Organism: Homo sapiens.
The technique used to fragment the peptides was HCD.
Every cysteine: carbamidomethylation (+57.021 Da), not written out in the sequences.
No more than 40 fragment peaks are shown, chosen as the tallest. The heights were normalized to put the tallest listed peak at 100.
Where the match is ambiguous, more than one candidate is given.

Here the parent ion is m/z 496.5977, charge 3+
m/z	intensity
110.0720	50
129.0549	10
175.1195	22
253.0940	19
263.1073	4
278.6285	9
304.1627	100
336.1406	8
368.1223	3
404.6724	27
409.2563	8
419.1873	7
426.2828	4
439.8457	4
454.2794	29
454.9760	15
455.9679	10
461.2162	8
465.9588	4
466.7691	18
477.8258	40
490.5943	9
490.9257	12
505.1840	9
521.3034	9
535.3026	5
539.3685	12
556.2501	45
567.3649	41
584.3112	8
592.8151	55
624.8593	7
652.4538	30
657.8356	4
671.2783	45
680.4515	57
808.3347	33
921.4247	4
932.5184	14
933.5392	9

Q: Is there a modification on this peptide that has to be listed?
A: No, there is none to report.

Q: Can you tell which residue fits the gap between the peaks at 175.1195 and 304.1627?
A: Gap of 129.0432 observed, consistent with residue mass 129.0426 for glutamate (E).

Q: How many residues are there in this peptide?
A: Peptide length = 12 residues.

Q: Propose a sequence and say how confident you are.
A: RTPVLLHDHDER (0.99)

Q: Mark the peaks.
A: Imm-H = 110.0720, y1 = 175.1195, internal HD = 253.0940, y4^2+ = 278.6285, y2 = 304.1627, y5^2+ = 336.1406, internal DHD = 368.1223, y6^2+ = 404.6724, b7^2+ = 409.2563, y3 = 419.1873, a4 = 426.2828, b4 = 454.2794, y7^2+ = 461.2162, b8^2+ = 466.7691, precursor-H2O^3+ = 490.5943, precursor-NH3^3+ = 490.9257, internal HDHD = 505.1840, b9^2+ = 535.3026, a5 = 539.3685, y4 = 556.2501, b5 = 567.3649, b10^2+ = 592.8151, a6 = 652.4538, y11-NH3^2+ = 657.8356, y5 = 671.2783, b6 = 680.4515, y6 = 808.3347, y7 = 921.4247

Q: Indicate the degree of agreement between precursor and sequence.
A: Expected m/z 496.5953; deviation +4.8 ppm.

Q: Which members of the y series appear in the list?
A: y1, y2, y3, y4, y5, y6 and y7.